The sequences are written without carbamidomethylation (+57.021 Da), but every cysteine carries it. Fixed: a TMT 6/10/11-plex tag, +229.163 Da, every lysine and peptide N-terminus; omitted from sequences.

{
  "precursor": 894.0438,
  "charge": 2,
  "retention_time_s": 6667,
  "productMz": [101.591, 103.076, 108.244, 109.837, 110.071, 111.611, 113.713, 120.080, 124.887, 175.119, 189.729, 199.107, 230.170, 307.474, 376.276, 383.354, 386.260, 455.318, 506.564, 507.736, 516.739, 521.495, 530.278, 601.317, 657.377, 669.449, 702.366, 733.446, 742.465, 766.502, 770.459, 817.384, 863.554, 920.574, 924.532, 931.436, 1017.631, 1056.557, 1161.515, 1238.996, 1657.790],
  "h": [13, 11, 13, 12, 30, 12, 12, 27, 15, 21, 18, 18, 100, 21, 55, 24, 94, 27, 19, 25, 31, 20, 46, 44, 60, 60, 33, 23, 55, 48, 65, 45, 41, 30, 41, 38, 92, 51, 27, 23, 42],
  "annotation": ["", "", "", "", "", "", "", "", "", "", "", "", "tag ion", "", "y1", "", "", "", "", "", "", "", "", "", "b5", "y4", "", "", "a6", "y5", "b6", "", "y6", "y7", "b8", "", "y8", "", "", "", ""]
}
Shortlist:
1. GALEGLPGPPPPVK (99%)
Bond coverage: 7 of 13; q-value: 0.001; Protein: Xaa-Arg dipeptidase (PM20D2, A0ABI7XM68); Organism: Felis catus; Precursor neutral mass: 1786.073 Da; Order not shown by the fragments: G1-G5, P11-V13

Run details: The sample was sourced from Felis catus. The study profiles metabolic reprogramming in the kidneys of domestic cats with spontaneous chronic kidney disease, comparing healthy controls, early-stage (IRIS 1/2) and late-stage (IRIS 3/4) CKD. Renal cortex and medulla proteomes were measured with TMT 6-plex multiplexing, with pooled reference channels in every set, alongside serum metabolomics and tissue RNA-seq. Experimental condition: material: kidney medulla. Protease: trypsin. Instrument = Orbitrap Fusion Lumos.